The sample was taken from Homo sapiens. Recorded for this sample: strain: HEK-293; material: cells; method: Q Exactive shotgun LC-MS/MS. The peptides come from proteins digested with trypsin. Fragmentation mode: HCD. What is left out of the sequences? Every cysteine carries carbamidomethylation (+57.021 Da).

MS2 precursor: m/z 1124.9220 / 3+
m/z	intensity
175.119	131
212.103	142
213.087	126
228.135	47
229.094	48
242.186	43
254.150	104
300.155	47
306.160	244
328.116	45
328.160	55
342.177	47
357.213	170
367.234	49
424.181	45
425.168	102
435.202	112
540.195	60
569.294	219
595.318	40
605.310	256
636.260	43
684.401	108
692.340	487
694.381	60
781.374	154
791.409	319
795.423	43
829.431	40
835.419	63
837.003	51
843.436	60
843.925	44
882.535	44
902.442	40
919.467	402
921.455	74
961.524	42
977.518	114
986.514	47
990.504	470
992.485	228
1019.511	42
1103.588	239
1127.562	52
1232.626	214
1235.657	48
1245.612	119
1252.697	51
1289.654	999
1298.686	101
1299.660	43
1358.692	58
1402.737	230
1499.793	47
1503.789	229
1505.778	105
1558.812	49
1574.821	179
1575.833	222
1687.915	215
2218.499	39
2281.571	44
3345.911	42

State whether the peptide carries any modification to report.
Nope.

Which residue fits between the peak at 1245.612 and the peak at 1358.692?
The match is leucine or isoleucine (L/I): gap 113.080, residue mass 113.084.

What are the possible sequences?
  LKDPDPDPNPGVINNVLATIGELAQVSGLEMR (almost certain)

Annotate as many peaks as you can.
y1 175.119, y2 306.160, y3 435.202, y5 605.310, y6 692.340, y7 791.409, y8 919.467, y9 990.504, y10 1103.588, y11 1232.626, y12 1289.654, y13 1402.737, y14 1503.789, y15 1574.821, y16 1687.915, b2 242.186, b3 357.213, b5 569.294, b7 781.374, b12 1245.612, b13 1358.692, b16^2 843.436, y8-17 902.442, internal-PN 212.103, internal-DP 213.087, internal-IN 228.135, internal-NN 229.094, internal-PGV 254.150, internal-IGE 300.155, internal-DPD 328.116, internal-NNV 328.160, internal-INN 342.177, internal-PGVI 367.234, internal-PDPN 424.181, internal-DPDP 425.168, internal-PGVINN 595.318, internal-PDPDPN 636.260, y15 M+1 1575.833

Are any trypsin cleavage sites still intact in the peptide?
Yes: after K2 (1 in all).

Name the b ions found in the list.
b2, b3, b5, b7, b12, b13 and b16.

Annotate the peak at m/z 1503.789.
The ion y14 gives the peak at m/z 1503.789; it corresponds to the last 14 residues (TIGELAQVSGLEMR), charge 1+.

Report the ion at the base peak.
That's y12 at m/z 1289.654, in other words the last 12 residues (GELAQVSGLEMR), charge 1+.